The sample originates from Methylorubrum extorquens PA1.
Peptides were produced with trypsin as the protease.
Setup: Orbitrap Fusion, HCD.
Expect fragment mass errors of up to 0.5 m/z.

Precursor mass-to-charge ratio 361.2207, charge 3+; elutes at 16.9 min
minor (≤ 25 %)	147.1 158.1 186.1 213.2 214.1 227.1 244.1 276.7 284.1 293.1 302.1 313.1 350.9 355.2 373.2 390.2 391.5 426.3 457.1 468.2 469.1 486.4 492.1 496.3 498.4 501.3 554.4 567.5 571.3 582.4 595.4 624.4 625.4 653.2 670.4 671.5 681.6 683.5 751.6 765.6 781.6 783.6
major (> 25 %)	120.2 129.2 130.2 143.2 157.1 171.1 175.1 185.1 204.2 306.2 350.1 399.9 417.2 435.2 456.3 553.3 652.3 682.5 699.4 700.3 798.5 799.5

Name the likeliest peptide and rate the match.
VAIVGRPNAGK
How sure: secure, 99%
Runners-up: nothing close

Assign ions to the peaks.
m/z 147.1: y_1
m/z 204.2: y_2
m/z 486.4: y_5
m/z 699.4: y_7
m/z 350.1: y_7 2+
m/z 798.5: y_8
m/z 399.9: y_8 2+
m/z 456.3: y_9 2+
m/z 171.1: b_2
m/z 468.2: b_10 2+
m/z 129.2: y_1-H2O
m/z 143.2: a_2
m/z 700.3: y_7 iso1

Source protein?
GTPase Der (engA, A0A1S1P018), residues 182 to 192.

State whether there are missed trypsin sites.
Zero missed sites.